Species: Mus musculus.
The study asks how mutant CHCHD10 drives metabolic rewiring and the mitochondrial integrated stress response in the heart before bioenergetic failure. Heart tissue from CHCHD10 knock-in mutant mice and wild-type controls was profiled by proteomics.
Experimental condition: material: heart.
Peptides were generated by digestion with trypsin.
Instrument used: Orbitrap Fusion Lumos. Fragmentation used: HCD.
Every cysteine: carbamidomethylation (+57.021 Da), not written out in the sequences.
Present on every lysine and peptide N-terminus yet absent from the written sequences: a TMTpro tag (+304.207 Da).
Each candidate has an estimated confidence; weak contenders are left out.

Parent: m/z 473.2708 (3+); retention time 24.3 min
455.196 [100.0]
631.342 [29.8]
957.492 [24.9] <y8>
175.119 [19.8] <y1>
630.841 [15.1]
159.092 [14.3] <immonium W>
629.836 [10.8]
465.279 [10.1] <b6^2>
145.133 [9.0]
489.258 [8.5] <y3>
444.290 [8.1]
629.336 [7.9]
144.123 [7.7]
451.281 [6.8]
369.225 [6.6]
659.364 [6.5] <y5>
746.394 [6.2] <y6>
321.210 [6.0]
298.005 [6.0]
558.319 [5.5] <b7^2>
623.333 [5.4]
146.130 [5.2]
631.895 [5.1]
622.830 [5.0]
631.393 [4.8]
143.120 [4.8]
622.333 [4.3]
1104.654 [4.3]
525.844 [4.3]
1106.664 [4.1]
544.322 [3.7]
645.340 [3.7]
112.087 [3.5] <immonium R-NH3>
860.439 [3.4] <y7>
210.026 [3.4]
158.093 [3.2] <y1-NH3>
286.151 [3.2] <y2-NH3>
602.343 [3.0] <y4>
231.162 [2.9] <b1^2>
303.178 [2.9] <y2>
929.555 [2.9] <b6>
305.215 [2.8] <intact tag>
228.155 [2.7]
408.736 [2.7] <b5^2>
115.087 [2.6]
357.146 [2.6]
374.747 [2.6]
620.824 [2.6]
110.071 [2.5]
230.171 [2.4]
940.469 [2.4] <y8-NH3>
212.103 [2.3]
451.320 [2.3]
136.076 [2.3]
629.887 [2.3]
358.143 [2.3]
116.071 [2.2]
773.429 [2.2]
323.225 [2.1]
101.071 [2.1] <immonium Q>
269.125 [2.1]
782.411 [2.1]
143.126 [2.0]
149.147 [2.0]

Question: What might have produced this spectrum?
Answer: RPNSGLWQR
Probability correct: 99%

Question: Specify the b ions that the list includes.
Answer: b1, b5, b6 and b7.

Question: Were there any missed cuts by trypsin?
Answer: It has none.

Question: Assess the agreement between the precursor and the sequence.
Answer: Computed m/z 473.2710, giving -0.4 ppm error.